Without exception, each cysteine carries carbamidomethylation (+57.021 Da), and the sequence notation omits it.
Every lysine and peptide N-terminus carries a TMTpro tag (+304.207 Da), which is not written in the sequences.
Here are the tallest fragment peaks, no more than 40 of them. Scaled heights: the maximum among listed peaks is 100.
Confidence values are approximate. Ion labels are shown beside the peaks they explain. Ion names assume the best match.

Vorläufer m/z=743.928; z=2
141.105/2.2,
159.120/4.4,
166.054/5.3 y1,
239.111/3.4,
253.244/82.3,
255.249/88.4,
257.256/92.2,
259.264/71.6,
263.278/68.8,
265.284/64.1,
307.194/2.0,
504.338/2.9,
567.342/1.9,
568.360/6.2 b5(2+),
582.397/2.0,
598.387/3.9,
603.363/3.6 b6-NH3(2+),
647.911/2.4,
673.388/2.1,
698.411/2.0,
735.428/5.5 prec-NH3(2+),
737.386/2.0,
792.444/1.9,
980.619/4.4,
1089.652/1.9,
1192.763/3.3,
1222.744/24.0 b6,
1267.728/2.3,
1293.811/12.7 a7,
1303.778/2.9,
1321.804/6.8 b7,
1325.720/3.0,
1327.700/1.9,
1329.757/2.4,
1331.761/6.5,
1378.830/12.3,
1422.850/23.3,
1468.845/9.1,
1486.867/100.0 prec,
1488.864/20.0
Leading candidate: KAQAQSVM[+15.9949]
Conf.: high, 90%
Molecular formula: C51[13C]14H113N13[15N]4O19S | Explained intensity: 22% | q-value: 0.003 | Measured neutral mass: 1485.841 Da

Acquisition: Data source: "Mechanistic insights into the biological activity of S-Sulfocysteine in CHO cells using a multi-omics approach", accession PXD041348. Organism(s): Cricetulus griseus. Conditions of this sample: run type: fraction series; strain: CHO-K1 GS; material: cells; extract: tryptic peptides, high pH reversed-phase fraction; fraction: fraction 3. Digest: trypsin. What were the spectra measured on? timsTOF Pro.